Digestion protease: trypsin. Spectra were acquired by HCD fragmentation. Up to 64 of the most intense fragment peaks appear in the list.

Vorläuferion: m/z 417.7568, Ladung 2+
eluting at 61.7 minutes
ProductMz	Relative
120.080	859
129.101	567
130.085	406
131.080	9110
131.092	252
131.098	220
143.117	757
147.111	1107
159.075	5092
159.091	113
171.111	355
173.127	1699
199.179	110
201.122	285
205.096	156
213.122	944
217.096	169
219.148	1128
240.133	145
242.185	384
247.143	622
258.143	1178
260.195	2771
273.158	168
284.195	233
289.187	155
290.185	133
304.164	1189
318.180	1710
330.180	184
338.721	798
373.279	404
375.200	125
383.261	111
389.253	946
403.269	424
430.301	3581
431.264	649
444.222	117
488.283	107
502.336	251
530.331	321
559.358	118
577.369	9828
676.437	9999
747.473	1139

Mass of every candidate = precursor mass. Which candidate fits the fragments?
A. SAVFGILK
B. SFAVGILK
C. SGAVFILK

A: SAVFGILK.

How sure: 99%
What each peak is:
120.08,immonium F
129.10,y1-H2O+
130.09,y1-NH3+
131.08,a2+
143.12,int AV-CO
147.11,y1+
159.08,b2+
171.11,int AV
205.10,int FG
219.15,int VF-CO
240.13,b3-H2O+
242.19,y2-H2O+
247.14,int VF
258.14,b3+
260.20,y2+
284.20,int GIL
289.19,y5++
304.16,int VFG
318.18,int AVF
338.72,y6++
373.28,y3+
375.20,int AVFG
430.30,y4+
431.26,int FGIL
444.22,b5-H2O+
577.37,y5+
676.44,y6+
747.47,y7+